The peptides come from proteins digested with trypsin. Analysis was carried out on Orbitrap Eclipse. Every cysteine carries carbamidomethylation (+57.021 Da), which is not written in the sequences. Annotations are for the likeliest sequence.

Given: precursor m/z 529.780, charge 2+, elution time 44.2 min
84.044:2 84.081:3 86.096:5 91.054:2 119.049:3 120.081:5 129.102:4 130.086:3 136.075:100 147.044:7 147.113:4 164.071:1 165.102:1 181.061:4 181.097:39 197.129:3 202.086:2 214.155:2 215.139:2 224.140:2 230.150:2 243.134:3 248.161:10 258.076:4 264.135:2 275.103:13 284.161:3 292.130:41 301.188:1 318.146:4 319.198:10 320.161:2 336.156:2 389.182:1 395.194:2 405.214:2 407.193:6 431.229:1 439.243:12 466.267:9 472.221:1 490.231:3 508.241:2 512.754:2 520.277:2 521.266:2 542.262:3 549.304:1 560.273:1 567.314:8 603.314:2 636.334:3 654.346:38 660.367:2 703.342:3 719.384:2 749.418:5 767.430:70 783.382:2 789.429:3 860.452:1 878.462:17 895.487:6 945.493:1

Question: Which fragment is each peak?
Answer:
- 147.113: y1 +K
- 248.161: y2 +T
- 319.198: y3 +A
- 466.267: y4 +F
- 567.314: y5 +T
- 284.161: y5++
- 654.346: y6 +S
- 767.430: y7 +I
- 895.487: y8 +Q
- 292.130: b2 +YQ
- 405.214: b3 +I
- 129.102: y1-H2O
- 130.086: y1-NH3
- 230.150: y2-H2O
- 301.188: y3-H2O
- 549.304: y5-H2O
- 636.334: y6-H2O
- 749.418: y7-H2O
- 878.462: y8-NH3
- 439.243: y8-H2O++
- 275.103: b2-NH3
- 264.135: a2
- 521.266: precursor-NH3++
- 318.146: int. STF-H2O
- 320.161: int. TFA
- 336.156: int. STF
- 407.193: int. STFA
- 84.044: Imm-Q-NH3
- 84.081: Imm-K-NH3
- 86.096: Imm-L/I
- 120.081: Imm-F
- 136.075: Imm-Y

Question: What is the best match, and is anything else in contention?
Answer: YQISTFATK (prob. 99%)

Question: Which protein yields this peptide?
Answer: Homogentisate phytyltransferase 2 (KIW84_062457, A0A9D4W552, Pisum sativum), residues 295 to 303.

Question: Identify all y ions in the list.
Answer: y1, y2, y3, y4, y5, y6, y7 and y8.

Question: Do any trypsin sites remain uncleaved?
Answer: Zero missed sites.